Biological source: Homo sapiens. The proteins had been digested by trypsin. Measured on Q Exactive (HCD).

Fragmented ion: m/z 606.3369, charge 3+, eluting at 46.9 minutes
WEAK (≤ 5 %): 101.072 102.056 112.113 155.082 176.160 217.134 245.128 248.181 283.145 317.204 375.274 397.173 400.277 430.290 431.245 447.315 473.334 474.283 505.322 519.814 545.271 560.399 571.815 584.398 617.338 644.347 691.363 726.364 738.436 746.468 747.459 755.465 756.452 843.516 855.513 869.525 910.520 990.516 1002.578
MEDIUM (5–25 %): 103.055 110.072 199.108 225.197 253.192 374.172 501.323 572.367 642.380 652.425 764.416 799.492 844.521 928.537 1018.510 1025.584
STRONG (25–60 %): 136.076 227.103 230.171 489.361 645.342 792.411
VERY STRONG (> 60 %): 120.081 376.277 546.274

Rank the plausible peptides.
[TMT6plex]-SNDVFPEFYLK[TMT6plex] (high)

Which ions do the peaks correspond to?
y1 376.277, y2 489.361, y3 652.425, y4 799.492, y5 928.537, y6 1025.584, b1 317.204, b2 431.245, b3 546.274, b4 645.342, b5 792.411, b7 1018.510, y5-H2O 910.520, a5 764.416, a7 990.516, int PE-CO 199.108, int FP-CO 217.134, int PE 227.103, int FP 245.128, int FPE 374.172, imm(E) 102.056, imm(F) 120.081, imm(Y) 136.076, intact tag 230.171

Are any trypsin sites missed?
None.

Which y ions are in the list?
y1, y2, y3, y4, y5 and y6.

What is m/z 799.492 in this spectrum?
What appears at m/z 799.492 is y4, namely the last 4 residues (FYLK), charge 1+.